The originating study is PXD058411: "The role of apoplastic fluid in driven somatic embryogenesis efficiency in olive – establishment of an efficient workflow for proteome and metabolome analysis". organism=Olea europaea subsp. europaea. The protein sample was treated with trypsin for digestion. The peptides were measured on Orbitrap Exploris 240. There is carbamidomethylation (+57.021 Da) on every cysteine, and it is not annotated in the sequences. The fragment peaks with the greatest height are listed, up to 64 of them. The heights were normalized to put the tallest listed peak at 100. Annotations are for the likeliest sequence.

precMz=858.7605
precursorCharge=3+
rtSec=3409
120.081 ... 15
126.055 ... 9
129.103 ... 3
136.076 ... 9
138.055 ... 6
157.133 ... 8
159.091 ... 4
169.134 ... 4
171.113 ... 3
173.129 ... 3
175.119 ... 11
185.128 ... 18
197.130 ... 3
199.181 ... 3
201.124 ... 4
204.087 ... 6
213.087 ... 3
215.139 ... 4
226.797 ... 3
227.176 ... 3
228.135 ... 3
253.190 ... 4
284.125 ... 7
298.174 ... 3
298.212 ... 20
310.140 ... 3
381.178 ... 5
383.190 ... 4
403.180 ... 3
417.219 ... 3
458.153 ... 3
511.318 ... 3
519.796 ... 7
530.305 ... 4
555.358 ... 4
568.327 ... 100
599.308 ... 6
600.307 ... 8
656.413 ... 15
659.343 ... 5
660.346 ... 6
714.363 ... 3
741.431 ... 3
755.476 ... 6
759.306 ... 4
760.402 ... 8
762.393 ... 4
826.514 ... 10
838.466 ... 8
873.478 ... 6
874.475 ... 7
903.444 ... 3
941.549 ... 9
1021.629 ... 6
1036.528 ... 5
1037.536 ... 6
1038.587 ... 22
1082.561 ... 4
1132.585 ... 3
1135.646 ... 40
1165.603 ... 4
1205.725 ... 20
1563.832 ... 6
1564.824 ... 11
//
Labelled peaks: 120.081 imm. F | 157.133 internal AI-28 | 171.113 internal AV | 173.129 internal VT-28 | 175.119 y1 | 185.128 internal AI | 197.130 internal TL-18 | 201.124 internal VT | 213.087 internal PD | 215.139 internal TL | 284.125 internal PDA | 310.140 internal PPD | 381.178 internal PPDA | 383.190 internal PDAV | 458.153 b5-18 | 519.796 y10^2 | 555.358 y5 | 568.327 y11^2 | 656.413 y6 | 755.476 y7 | 759.306 b8-18 | 826.514 y8 | 941.549 y9 | 1038.587 y10 | 1135.646 y11
Proposed sequence: DSDSASTLEFDSAIPPDAVTAPLVR
P(correct): 0.90
Lower-ranked matches: n/a
PTMs: none | Intensity explained: 58% | Bond coverage: 8 of 24 | Source protein: ASPARTIC PROTEASE IN GUARD CELL 1 (OLEA9_A066084, A0A8S0UZV4) | Organism: Olea europaea | Neutral mass: 2573.260 Da | Order taken from the database: D1-I14, A21-V24